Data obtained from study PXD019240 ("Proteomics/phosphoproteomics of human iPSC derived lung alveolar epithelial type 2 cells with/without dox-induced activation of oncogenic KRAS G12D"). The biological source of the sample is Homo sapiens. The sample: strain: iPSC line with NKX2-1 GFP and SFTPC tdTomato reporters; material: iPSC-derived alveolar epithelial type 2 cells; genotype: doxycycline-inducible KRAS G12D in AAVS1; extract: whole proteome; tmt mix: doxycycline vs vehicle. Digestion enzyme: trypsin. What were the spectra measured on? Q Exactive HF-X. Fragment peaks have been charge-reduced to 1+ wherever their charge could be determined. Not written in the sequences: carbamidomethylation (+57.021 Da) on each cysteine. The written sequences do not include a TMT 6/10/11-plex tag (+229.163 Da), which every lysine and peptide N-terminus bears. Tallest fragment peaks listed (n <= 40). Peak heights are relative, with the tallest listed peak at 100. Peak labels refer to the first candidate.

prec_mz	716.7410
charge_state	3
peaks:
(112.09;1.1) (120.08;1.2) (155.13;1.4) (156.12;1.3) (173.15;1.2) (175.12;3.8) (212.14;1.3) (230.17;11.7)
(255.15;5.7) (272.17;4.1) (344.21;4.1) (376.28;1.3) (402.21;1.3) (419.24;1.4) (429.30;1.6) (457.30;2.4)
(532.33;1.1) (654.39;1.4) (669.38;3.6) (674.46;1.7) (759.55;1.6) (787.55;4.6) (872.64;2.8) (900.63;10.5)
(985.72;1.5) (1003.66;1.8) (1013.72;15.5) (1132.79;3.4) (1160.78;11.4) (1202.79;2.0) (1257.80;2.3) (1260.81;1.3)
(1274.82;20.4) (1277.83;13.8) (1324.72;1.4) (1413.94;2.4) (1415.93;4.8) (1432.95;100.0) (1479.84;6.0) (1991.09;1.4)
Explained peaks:
y1+: 376.28
y3+: 654.39
y9+: 1479.84
b1+: 344.21
b2+: 457.30
b4+: 669.38
a2+: 429.30
immonium F: 120.08
cleaved tag: 230.17
Putative IDs:
1. NLPDPGKAQDFMK: 90%
PTMs: only the fixed ones; Mass error: -0.3 ppm; Protein's organism: Homo sapiens; Observed mass: 2147.201 Da; Residues whose order the peaks leave open: P3-D4, P5-D10, F11-M12